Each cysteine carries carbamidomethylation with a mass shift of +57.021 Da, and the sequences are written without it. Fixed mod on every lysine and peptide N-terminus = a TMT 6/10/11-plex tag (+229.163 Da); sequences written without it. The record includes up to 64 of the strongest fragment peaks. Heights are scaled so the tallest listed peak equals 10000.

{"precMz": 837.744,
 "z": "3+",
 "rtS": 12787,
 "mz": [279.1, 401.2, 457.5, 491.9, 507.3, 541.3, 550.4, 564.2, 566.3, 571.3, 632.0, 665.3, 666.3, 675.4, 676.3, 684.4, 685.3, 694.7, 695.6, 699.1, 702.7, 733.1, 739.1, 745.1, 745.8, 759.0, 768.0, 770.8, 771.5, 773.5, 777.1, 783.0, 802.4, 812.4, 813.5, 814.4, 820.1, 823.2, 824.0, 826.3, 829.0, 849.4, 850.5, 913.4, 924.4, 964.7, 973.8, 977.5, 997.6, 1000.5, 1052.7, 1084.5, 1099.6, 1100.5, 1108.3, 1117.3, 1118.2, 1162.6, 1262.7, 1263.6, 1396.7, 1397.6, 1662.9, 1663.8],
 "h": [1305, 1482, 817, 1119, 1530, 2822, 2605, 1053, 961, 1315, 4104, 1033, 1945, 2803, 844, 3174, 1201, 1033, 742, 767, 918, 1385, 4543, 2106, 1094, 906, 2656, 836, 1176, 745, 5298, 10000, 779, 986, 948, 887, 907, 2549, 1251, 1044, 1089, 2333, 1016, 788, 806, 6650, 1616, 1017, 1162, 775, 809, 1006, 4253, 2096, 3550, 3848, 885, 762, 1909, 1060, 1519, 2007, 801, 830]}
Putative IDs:
* YGGPPPDSVYSGQQPSVGTEIF 0.90
Modified residues: only the fixed ones; Calculated mass: 2510.2168 Da; Cleavages seen: 12 of 21; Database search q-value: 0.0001; Cleavage: one end was not made by the enzyme; Residues the ladder does not order: Y1-G3, P4-D7, G12-Q13, P15-S16, G18-T19, I21-F22
Fragment annotation:
279.1	y2
457.5	b7^2
507.3	b3
550.4	b9^2
566.3	y5
632.0	b10^2
665.3	y6
666.3	b11-18^2
675.4	b11^2
759.0	b13-18^2
768.0	b13^2
823.2	b14-18^2
849.4	y8
850.5	y8 M+1
913.4	b7
924.4	b16^2
964.7	b17-18^2
973.8	b17^2
977.5	y9
1000.5	b8
1052.7	b19^2
1099.6	b9
1100.5	b9 M+1
1108.3	b20-18^2
1117.3	b20^2
1162.6	y11
1262.7	b10
1263.6	b10 M+1
1662.9	b14
1663.8	b14 M+1

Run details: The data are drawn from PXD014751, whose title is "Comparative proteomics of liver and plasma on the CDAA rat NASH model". The sample analysed here came from Rattus norvegicus. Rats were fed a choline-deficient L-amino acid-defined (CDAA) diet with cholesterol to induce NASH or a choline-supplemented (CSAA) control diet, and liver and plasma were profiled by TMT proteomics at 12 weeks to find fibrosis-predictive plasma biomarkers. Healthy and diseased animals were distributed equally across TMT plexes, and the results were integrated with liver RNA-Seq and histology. The sample: strain: Han Wistar (RjHan:WI); time: 12 weeks on diet; diet: CDAA and CSAA animals mixed in one TMT plex. The proteins had been digested by trypsin. Tandem mass spectra were obtained on Orbitrap Fusion Lumos by means of CID fragmentation. Fragment m/z values are accurate only to about 0.5.